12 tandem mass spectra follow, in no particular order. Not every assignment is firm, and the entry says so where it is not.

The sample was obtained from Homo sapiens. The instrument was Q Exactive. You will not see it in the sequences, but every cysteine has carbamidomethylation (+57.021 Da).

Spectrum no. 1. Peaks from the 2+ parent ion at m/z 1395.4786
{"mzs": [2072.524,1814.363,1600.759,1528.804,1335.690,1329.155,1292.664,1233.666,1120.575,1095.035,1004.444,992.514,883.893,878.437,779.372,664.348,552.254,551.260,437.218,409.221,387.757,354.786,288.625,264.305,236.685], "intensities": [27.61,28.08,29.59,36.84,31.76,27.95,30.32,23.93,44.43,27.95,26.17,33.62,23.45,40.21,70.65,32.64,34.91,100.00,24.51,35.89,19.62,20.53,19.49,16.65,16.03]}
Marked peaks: no assignments
Match: no reliable match

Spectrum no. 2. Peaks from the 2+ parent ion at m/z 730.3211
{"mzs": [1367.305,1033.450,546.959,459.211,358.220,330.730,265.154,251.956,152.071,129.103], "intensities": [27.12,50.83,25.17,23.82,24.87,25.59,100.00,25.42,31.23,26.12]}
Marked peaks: no assignments
Match: not identified

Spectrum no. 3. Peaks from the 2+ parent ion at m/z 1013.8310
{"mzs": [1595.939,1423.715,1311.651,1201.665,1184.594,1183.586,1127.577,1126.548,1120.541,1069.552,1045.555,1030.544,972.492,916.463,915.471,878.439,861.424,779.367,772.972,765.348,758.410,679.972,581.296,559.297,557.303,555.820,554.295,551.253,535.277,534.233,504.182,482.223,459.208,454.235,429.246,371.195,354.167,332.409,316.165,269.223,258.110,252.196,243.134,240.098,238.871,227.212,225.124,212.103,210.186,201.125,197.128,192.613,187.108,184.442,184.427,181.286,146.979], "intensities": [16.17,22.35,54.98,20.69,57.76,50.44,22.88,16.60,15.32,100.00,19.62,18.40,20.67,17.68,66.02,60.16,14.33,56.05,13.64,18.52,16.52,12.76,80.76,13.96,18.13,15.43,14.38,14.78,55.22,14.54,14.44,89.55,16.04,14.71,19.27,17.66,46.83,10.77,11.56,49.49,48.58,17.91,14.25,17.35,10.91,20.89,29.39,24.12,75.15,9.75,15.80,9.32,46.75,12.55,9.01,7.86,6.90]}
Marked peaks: no assignments
Match: no confident match

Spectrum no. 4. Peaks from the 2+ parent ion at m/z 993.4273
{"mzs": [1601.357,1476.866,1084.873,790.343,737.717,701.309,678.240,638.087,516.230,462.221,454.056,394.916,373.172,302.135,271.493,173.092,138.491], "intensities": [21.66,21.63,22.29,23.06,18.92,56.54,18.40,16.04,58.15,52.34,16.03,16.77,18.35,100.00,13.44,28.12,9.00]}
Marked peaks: no assignments
Match: none found

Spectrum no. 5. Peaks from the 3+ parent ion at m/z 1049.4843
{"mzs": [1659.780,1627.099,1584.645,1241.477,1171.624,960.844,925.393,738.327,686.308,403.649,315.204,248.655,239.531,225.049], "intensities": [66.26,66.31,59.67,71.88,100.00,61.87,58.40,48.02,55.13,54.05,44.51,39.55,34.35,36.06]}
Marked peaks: no assignments
Match: none found

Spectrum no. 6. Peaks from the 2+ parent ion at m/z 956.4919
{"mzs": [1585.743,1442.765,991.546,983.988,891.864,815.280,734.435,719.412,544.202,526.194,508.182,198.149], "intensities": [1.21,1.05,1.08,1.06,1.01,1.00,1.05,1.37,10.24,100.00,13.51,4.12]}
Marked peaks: no assignments
Match: unidentified

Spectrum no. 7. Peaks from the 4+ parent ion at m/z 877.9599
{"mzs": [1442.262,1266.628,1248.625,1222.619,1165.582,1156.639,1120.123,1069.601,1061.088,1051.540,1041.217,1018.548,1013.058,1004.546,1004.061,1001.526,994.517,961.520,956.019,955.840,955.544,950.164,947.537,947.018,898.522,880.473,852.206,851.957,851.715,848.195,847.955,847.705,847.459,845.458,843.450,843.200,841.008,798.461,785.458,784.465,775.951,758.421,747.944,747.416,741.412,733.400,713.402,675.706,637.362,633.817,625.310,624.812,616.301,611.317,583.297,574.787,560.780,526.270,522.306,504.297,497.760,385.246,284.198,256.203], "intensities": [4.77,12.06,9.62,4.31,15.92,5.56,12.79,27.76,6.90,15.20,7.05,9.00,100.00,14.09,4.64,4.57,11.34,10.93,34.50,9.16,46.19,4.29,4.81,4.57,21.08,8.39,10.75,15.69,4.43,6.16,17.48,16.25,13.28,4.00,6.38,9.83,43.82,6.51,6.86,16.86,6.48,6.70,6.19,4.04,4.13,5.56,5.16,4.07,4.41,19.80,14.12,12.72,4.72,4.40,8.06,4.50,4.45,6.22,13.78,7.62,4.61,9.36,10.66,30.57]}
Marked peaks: no assignments
Match: none found

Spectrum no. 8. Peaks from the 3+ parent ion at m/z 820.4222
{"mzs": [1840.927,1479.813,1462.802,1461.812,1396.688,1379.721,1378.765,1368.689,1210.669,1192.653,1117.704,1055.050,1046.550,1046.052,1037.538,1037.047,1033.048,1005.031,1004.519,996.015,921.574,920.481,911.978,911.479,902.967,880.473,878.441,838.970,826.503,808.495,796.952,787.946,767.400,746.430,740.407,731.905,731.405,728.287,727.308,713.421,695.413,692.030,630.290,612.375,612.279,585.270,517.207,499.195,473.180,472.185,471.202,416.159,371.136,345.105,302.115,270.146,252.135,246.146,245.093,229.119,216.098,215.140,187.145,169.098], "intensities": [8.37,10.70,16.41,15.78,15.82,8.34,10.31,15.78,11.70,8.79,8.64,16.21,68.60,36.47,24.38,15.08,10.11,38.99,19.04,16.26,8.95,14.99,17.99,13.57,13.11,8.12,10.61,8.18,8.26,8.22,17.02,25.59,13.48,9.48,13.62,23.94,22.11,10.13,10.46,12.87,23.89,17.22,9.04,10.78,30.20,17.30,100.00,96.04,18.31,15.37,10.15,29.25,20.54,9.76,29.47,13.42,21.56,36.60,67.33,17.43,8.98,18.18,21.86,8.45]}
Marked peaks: no assignments
Match: not identified

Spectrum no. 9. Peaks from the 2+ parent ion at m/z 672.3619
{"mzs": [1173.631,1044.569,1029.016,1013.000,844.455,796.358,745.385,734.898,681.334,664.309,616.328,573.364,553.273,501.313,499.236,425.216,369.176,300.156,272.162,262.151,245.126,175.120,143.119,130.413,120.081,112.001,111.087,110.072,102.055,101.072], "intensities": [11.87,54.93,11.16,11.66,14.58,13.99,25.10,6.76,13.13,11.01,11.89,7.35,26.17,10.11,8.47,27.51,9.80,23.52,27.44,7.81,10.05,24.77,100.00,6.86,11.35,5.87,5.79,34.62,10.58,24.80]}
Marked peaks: no assignments
Match: unknown

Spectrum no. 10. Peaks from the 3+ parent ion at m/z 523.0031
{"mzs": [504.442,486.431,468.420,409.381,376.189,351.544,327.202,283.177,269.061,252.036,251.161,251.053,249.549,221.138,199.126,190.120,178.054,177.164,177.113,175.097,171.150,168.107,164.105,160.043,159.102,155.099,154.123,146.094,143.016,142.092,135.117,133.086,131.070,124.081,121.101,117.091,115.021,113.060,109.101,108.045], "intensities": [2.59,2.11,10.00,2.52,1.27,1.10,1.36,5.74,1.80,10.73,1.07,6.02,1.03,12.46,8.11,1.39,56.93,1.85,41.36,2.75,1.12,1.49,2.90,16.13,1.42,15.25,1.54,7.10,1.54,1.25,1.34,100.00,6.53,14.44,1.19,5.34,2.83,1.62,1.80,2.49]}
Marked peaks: no assignments
Match: unassigned

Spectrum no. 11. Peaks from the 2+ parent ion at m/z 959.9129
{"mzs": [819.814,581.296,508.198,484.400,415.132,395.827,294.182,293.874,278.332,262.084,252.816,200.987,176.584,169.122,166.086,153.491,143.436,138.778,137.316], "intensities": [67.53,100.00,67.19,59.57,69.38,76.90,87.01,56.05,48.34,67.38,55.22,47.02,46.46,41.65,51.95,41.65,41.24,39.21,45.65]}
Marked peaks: no assignments
Match: unassigned

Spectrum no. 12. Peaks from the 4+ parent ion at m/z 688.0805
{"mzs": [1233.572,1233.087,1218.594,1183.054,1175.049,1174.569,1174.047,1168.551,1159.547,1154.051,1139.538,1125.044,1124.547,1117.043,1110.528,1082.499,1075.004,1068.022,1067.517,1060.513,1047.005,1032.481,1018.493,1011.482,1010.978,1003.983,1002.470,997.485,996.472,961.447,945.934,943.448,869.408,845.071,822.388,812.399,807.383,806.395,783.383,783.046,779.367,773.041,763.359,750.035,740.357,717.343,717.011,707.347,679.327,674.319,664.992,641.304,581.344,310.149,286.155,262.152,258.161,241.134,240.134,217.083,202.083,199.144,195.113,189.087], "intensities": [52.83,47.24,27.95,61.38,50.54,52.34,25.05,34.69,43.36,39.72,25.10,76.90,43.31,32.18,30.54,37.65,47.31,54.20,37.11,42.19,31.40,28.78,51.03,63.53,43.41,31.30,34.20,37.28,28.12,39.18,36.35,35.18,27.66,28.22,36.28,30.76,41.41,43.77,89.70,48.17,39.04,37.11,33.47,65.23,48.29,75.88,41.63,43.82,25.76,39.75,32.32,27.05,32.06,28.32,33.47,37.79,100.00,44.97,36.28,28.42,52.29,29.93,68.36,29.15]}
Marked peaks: no assignments
Match: no confident match